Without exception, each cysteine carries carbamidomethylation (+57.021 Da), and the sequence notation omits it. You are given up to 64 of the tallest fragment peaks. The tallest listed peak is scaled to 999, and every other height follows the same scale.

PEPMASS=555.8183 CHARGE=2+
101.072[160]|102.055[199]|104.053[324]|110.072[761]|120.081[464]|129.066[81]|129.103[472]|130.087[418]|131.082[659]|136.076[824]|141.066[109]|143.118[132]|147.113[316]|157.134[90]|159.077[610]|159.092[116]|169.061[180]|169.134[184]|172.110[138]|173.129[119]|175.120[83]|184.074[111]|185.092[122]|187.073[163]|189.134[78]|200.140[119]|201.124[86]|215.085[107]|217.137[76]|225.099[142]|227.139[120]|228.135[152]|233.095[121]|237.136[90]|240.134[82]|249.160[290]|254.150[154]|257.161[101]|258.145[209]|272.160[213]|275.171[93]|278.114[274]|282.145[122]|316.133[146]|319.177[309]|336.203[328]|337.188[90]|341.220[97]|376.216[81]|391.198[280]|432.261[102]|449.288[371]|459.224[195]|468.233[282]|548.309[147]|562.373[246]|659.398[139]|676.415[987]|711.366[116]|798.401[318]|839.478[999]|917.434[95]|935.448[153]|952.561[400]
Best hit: SALYNLIFR(+14.02)
P(correct): 90%
Alternative assignments: none close
Elemental formula: C53H83N13O13; Intensity explained: 52%; Bond coverage: 7 of 8; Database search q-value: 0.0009; Protein: Cytochrome b-c1 complex subunit 9, mitochondrial (qcr9, Q7SGT7); Residues: 2-10; Organism: Neurospora crassa; Order not shown by the fragments: S1-A2
Annotation:
Imm-F	120.081
a2+	131.082
Imm-Y	136.076
b2-H2O+	141.066
b2+	159.077
y1-NH3+	172.110
y1+	189.134
int. NL-CO	200.140
int. NL	228.135
b3-H2O+	254.150
b3+	272.160
int. YN	278.114
y2-NH3+	319.177
y2+	336.203
int. NLI	341.220
int. LYN	391.198
y3-NH3+	432.261
y3+	449.288
y4+	562.373
y5+	676.415
y6+	839.478
y7+	952.561

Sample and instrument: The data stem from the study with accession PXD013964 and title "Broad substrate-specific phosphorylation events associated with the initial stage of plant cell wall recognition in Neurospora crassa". In terms of species, the sample is from Neurospora crassa. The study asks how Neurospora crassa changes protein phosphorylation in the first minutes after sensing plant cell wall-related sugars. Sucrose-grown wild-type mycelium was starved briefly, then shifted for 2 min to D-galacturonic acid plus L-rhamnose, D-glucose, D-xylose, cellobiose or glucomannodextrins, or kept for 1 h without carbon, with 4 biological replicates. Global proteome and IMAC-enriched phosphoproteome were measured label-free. Sample details: strain: FGSC 2489; genotype: wild type; medium: Vogel's salts, pre-grown on 2% sucrose; treatment: D-galacturonic acid + L-rhamnose; dose: 1 mM each; time: 2 minute. The proteins had been digested by trypsin. The spectra were recorded on Q Exactive.